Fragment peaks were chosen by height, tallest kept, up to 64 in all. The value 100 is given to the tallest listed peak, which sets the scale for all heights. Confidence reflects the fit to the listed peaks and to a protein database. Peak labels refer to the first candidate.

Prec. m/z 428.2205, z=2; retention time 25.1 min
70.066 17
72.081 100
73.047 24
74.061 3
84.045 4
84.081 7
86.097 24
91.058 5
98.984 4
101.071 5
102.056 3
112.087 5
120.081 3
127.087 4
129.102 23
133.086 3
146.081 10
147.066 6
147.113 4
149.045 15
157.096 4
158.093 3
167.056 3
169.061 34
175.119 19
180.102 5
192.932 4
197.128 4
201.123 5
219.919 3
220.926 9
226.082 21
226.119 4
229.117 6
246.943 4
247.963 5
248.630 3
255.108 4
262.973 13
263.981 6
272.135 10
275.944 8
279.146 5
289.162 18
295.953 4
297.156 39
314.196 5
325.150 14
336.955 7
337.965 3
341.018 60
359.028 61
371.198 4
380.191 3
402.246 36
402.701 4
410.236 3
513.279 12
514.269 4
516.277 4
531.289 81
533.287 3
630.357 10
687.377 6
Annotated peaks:
175.119,y1 +R
289.162,y2 +N
402.246,y3 +I
630.357,y5 +ID
226.082,b2 +[Gln->pyro-Glu]-QN
158.093,y1-17
272.135,y2-17
84.045,a1
86.097,imm(L/I)
101.071,imm(Q)
112.087,imm(R-17)
Possible identities:
1) [Gln->pyro-Glu]-QNIDINR (confidence 0.50)
2) [Gln->pyro-Glu]-QNLDLNR (confidence 0.50)
The sequence fits with Ile and with Leu.
Precursor neutral mass: 854.426 Da

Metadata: The sample material stems from Homo sapiens. Proteolysis: trypsin. Spectra were recorded on Q Exactive HF using HCD fragmentation.